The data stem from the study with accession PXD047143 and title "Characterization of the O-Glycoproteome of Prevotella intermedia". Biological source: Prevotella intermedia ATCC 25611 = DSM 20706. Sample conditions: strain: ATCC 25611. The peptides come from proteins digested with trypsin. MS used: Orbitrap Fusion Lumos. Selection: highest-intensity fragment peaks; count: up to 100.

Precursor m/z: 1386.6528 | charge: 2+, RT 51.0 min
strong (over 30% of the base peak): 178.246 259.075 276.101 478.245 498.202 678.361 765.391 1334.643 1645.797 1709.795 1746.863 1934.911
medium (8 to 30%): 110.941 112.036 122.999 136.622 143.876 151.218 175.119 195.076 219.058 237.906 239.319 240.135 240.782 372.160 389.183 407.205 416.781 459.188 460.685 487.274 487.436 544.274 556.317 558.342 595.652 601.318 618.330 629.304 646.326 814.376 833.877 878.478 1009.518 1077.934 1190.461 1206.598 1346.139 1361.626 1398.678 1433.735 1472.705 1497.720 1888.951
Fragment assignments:
  175.119 y1
  259.075 b2-NH3
  276.101 b2
  372.160 b3-NH3
  389.183 b3
  407.205 y3
  459.188 b4-NH3
  478.245 y4
  618.330 a6
  629.304 b6-NH3
  646.326 b6
  678.361 y6
  765.391 y7
  814.376 b8-NH3
  878.478 y8
  1009.518 y9
  1206.598 y11-CH4SO
  1497.720 y13
  1645.797 y15-CH4SO
  1709.795 y15
  1746.863 y16-CH4SO
  1934.911 y18-CH4SO
Candidate sequences:
1) QM[Oxidation]LSGIQGMTPDVQNM[Oxidation]MLSSIATMR - 0.50
2) QM[Oxidation]LSGIQGMTPDVQNM[Oxidation]MLSSLATMR - 0.50
The sequence fits with Ile and with Leu.